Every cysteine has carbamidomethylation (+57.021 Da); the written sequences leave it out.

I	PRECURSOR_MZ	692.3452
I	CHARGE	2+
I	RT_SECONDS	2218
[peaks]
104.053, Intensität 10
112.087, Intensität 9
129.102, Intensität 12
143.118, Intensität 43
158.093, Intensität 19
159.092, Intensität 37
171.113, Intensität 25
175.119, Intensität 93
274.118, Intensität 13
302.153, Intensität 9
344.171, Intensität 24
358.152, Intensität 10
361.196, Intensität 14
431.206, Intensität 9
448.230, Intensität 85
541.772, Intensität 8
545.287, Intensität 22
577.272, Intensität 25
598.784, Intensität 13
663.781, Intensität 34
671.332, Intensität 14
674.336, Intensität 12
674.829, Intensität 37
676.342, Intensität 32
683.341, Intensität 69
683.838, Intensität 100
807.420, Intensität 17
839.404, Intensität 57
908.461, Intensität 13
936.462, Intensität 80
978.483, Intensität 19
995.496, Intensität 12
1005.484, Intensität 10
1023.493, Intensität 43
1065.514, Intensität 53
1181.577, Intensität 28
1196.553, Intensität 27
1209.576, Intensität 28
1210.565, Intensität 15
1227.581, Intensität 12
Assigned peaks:
175.119,y1
361.196,y2
448.230,y3
577.272,y4
676.342,y5
839.404,y6
995.496,y7
541.772,y8++
171.113,b2
302.153,b3
545.287,b5
807.420,b7
936.462,b8
1023.493,b9
1209.576,b10
158.093,y1-NH3
344.171,y2-NH3
431.206,y3-NH3
978.483,y7-NH3
1065.514,y8-NH3
1196.553,y9-NH3
598.784,y9-NH3++
1005.484,b9-H2O
143.118,a2
908.461,a8
1181.577,a10
683.341,precursor-H2O++
683.838,precursor-NH3++
274.118,internal SW
104.053,imm M
112.087,imm R-NH3
159.092,imm W
ID: GLMSRYVESWR, 99%
Modifications: none
Formula: C61H94N18O17S
Theoretical neutral mass: 1382.6765 Da
Mass error: -0.5 ppm
Observed mass: 1382.676 Da
Order not shown by the fragments: G1-L2

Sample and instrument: Conditions of this sample: run type: standard. Method used for fragmentation: HCD. These are synthetic peptides, not a digest.